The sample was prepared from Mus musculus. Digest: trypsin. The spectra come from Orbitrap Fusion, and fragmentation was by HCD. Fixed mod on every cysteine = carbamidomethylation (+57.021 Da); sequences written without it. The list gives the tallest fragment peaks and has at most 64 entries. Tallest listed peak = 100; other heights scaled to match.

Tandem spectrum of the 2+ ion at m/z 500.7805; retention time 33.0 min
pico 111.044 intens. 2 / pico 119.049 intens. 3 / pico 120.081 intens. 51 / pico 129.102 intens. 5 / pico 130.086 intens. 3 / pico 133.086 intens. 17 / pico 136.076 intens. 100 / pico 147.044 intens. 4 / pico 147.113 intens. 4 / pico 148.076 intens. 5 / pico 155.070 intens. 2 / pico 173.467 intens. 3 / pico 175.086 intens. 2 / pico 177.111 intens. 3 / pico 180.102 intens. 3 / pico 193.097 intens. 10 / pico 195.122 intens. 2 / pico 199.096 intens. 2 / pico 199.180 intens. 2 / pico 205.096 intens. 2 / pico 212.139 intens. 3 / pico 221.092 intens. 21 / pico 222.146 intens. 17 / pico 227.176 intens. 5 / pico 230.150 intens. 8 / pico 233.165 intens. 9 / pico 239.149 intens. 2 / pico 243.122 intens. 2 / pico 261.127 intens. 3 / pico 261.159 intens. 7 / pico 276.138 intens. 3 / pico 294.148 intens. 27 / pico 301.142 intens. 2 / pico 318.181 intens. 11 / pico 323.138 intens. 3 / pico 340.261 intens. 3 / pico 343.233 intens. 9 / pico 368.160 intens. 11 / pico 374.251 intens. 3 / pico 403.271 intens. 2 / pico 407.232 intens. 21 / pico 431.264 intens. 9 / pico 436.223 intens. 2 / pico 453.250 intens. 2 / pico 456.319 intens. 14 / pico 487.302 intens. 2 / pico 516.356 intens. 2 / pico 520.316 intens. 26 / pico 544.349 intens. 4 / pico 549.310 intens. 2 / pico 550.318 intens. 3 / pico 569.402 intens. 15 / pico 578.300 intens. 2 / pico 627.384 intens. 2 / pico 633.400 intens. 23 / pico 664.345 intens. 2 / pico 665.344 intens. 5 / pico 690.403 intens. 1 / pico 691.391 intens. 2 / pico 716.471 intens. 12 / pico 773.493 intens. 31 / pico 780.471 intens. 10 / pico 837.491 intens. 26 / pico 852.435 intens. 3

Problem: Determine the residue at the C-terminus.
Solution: K = lysine.

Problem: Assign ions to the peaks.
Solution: y1+ +K = 147.113 | y2+ +M[Oxidation] = 294.148 | y3+ +L = 407.232 | y4+ +L = 520.316 | y5+ +L = 633.400 | y6+ +F = 780.471 | y7+ +G = 837.491 | b2+ +YG = 221.092 | b3+ +F = 368.160 | y1-H2O+ = 129.102 | y1-NH3+ = 130.086 | y2-CH4SO+ = 230.150 | y2-H2O+ = 276.138 | y3-CH4SO+ = 343.233 | y4-CH4SO+ = 456.319 | y5-CH4SO+ = 569.402 | y6-CH4SO+ = 716.471 | y7-CH4SO+ = 773.493 | a2+ = 193.097 | internal-LL-CO = 199.180 | internal-GF = 205.096 | internal-LL = 227.176 | internal-FL-CO = 233.165 | internal-LM[Oxidation] = 261.127 | internal-FL = 261.159 | internal-GFL = 318.181 | internal-LLL = 340.261 | internal-GFLL = 431.264 | Imm-F = 120.081 | Imm-Y = 136.076

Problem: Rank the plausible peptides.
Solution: YGFLLLM[Oxidation]K [very strong]